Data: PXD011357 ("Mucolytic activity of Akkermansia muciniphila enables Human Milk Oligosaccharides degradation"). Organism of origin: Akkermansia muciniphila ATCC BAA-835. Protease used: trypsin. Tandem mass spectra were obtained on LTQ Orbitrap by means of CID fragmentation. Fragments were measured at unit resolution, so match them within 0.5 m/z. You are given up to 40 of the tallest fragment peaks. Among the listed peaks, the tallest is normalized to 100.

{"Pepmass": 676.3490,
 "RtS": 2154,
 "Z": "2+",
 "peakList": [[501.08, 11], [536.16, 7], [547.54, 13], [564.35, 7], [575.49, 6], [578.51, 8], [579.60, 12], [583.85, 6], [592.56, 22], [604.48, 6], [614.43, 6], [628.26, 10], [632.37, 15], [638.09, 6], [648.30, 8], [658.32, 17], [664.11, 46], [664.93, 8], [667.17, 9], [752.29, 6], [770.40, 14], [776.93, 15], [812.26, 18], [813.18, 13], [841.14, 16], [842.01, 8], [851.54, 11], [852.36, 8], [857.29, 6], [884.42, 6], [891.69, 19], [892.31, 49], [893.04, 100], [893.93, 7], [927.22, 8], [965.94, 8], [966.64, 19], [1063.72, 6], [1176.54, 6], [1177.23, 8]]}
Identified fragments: 564.35: y(4), 851.54: y(7) +STV, 966.64: y(8) +D, 604.48: y(10)++ +LQ, 501.08: b(5), 770.40: b(8)-H2O, 667.17: p-H2O++
Possible peptides:
1) GSLQDSTVELFR, probability 0.90
Modifications: none | Elemental formula: C58H94N16O21 | Calculated mass: 1350.6779 Da | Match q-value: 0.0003 | From protein: ATP phosphoribosyltransferase (hisG, B2UR48) | Neutral mass: 1350.683 Da